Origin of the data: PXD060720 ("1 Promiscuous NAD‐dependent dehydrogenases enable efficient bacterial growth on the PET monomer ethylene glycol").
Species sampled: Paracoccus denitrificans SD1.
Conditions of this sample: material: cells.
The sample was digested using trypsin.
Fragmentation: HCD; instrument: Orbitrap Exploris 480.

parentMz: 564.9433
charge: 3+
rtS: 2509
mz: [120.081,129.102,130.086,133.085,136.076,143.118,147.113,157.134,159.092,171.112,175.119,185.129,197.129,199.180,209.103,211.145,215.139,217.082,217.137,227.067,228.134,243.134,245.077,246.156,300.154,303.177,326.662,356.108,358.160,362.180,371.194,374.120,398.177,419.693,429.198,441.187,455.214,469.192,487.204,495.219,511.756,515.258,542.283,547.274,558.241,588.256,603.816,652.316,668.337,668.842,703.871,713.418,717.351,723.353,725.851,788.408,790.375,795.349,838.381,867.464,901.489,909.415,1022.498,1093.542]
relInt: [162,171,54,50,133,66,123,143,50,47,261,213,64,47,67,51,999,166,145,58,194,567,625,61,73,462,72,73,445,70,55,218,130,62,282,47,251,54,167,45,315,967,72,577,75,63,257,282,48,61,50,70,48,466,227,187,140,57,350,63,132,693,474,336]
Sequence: IEDELALADAHPDGAR [confident, 99%]
Chemical formula: C71H113N21O27 | Calculated mass: 1691.8115 Da | Backbone bonds with an ion: 14 of 15 | Protein: 2-methylcitrate dehydratase (Pden_1348, A1B1Q8) | Protein positions: 426-441 | Organism: Paracoccus denitrificans | Neutral mass: 1691.808 Da | Residues the ladder does not order: P12-D13
Assigned peaks:
215.139  a2
515.258  y5
909.415  y9
245.077  int ED
547.274  y11^2
243.134  b2
1022.498  y10
723.353  y7
303.177  y3
358.160  b3
838.381  y8
1093.542  y11
511.756  y10^2
652.316  y6
429.198  int DELA
175.119  y1
603.816  y12^2
455.214  y9^2
725.851  y14^2
374.120  int EDE
185.129  int LA
487.204  b4
217.082  int ED-CO
157.134  int LA-CO
790.375  y15^2
356.108  int EDE-H2O
300.154  int LAD
326.662  y6^2
362.180  y7^2
209.103  int AH
419.693  y8^2
246.156  y2
668.842  y13^2 isotope
227.067  int ED-H2O
371.194  int ALAD
469.192  b4-H2O
668.337  y13^2